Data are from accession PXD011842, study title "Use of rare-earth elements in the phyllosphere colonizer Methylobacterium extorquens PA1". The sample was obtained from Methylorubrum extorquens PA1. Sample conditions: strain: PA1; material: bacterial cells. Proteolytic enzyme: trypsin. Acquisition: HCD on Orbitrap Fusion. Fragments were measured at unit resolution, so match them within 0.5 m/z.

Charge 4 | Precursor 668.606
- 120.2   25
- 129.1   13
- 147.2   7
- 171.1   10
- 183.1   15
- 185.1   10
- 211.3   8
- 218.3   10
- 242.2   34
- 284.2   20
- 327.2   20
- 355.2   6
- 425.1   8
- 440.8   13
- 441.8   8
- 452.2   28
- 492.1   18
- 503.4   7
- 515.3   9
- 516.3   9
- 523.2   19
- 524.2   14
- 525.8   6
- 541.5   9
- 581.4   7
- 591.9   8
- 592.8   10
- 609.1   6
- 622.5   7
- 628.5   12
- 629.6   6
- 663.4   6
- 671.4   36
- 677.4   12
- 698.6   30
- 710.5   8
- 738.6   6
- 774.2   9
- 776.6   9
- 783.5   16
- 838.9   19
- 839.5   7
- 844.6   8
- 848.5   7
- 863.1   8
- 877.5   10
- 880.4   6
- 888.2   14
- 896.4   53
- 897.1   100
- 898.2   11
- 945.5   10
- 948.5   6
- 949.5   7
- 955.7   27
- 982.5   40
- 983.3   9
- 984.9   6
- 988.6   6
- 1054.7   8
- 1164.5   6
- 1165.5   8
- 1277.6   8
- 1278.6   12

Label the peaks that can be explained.
147.2 [y_1 +K] | 218.3 [y_2 +A] | 452.2 [y_4 +AY] | 523.2 [y_5 +A] | 783.5 [y_7 +LF] | 880.4 [y_8 +P] | 440.8 [y_8^2] | 503.4 [y_14^3] | 677.4 [b_5] | 776.6 [b_6 +V] | 877.5 [b_7 +T] | 1164.5 [b_10 +ASE] | 1277.6 [b_11 +I] | 838.9 [b_15^2] | 896.4 [b_16^2 +D] | 129.1 [y_1-18] | 120.2 [Imm-F]

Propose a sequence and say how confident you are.
LYREDVTASEIKGTLDPLFAAYAK (prob. 0.99)

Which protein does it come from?
Sulfite reductase [NADPH] hemoprotein beta-component (cysI, A9W4X6), residues 552 to 575.

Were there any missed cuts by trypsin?
The missed-cleavage count is 2, with no cut after R3 and K12.